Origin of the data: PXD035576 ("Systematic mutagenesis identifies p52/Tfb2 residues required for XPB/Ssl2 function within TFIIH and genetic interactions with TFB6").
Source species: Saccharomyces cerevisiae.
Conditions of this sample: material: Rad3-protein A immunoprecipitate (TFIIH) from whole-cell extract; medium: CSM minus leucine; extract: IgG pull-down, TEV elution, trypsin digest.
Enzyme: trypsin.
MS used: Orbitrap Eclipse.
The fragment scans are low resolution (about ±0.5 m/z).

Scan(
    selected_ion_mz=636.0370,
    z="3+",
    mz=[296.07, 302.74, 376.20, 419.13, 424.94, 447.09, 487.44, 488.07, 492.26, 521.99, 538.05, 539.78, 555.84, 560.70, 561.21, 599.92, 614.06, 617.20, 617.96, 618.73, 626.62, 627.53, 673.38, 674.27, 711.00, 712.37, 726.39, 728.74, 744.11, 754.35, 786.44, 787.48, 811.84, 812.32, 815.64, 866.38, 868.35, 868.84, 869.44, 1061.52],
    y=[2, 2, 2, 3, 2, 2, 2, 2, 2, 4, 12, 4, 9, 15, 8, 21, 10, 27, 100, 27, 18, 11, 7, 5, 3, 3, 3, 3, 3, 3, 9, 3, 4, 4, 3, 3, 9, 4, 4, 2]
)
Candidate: GILYLLIFQQIGQMLR 99%
Molecular formula: C90H148N22O21S; Calculated mass: 1905.0910 Da; Share of listed intensity explained: 23%; Bonds covered: 8 of 15; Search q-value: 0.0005; Taxon: Saccharomyces cerevisiae; Residues the ladder does not order: G1-I2, Y4-L6, Q10-Q13, M14-L15
Fragment annotation: 617.20 y10 2+, 560.70 y9 2+, 868.35 y14 2+, 786.44 b7, 673.38 b6, 811.84 y13 2+, 866.38 b15 2+, 419.13 y3, 787.48 b7 iso1, 487.44 y8 2+, 1061.52 b9